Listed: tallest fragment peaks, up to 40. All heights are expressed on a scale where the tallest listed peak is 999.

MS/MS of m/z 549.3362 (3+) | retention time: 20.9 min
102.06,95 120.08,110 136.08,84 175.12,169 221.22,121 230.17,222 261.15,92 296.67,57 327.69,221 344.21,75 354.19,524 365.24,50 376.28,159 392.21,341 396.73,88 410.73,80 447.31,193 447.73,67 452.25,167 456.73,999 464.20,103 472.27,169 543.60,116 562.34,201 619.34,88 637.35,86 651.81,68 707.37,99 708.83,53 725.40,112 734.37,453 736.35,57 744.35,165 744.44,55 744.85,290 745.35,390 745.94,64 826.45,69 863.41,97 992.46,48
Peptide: [TMT6plex]-MAPTK[TMT6plex]PADK[TMT6plex]
Certainty: 0.85
Other candidates: something unlisted [0.15]
Formula: C65[13C]12H131N14[15N]3O19S
Error: +1.6 ppm
Bond coverage: 2 of 8
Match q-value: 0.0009
Stretches of unproven order: M1-P6, A7-D8
Identified fragments: 230.17 tag ion; 376.28 y1; 562.34 y3

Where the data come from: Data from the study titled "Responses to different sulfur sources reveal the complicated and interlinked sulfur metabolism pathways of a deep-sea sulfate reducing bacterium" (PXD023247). The biological source of the sample is Oceanidesulfovibrio marinus. Sample conditions: run type: fraction series; strain: CS1; material: cells. Enzyme: trypsin. Recorded with HCD fragmentation (instrument: Q Exactive Plus).